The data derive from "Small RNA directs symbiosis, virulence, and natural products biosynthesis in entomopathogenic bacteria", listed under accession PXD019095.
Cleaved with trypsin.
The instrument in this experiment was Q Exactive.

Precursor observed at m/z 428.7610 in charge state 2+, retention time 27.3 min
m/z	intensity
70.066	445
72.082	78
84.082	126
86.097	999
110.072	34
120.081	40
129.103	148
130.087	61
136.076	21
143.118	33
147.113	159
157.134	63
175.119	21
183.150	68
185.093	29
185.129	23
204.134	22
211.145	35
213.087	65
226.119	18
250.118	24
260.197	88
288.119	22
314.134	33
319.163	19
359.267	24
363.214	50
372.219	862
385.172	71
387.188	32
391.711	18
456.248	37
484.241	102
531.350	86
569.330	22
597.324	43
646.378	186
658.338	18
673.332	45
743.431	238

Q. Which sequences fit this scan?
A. {"LPDTAVLK": 0.99}

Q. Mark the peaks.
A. Imm-L/I at 86.10, y_7++ at 372.22, Imm-P at 70.07, y_7 at 743.43, y_6 at 646.38, y_1 at 147.11, y_1-H2O at 129.10, Imm-K-NH3 at 84.08, internal-PDTAV at 484.24, y_2 at 260.20, y_5 at 531.35, Imm-V at 72.08, internal-PDTA at 385.17, a_2 at 183.15, internal-PD at 213.09, y_1-NH3 at 130.09, y_7-H2O++ at 363.21, b_6 at 597.32, b_2 at 211.15, internal-PDT at 314.13, internal-DTAV at 387.19, internal-PD-CO at 185.09, y_3 at 359.27, internal-DTA at 288.12, a_6 at 569.33

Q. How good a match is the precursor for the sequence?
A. With a calculated m/z of 428.7606, the error comes to +1.0 ppm.

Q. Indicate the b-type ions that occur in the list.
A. b2 and b6.

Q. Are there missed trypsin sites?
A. There are none.

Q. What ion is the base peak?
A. The peak at m/z 86.097 is Imm-L/I: the immonium ion of leucine or isoleucine.